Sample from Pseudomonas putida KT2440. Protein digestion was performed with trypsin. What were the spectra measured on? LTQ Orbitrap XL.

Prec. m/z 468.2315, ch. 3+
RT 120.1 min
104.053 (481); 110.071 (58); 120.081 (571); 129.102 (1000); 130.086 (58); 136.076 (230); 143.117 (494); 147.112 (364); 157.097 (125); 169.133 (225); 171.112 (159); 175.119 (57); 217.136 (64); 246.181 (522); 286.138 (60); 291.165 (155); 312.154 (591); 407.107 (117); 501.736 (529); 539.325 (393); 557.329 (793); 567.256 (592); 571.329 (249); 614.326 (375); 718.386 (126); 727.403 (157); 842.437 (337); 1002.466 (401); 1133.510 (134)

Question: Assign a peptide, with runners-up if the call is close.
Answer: VGIMC[Carbamidomethyl]DLSHVGSK [secure]

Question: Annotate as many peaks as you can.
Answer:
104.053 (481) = imm. M; 110.071 (58) = imm. H; 120.081 (571) = ?; 129.102 (1000) = a2+; 130.086 (58) = y1-NH3+; 136.076 (230) = ?; 143.117 (494) = int. GI-CO; 147.112 (364) = y1+; 157.097 (125) = b2+; 169.133 (225) = ?; 171.112 (159) = int. GI; 175.119 (57) = ?; 217.136 (64) = ?; 246.181 (522) = ?; 286.138 (60) = ?; 291.165 (155) = y3+; 312.154 (591) = ?; 407.107 (117) = int. MC[Carbamidomethyl]D; 501.736 (529) = y9++; 539.325 (393) = ?; 557.329 (793) = ?; 567.256 (592) = y10++; 571.329 (249) = ?; 614.326 (375) = y6+; 718.386 (126) = ?; 727.403 (157) = y7+; 842.437 (337) = y8+; 1002.466 (401) = y9+; 1133.510 (134) = y10+

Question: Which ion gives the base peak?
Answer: The annotation at m/z 129.102 is a2+, which stands for the first 2 residues (VG), charge 1+, minus CO.

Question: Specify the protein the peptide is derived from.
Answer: Dipeptidase (PP_0308, Q88R26), residues 151 to 163.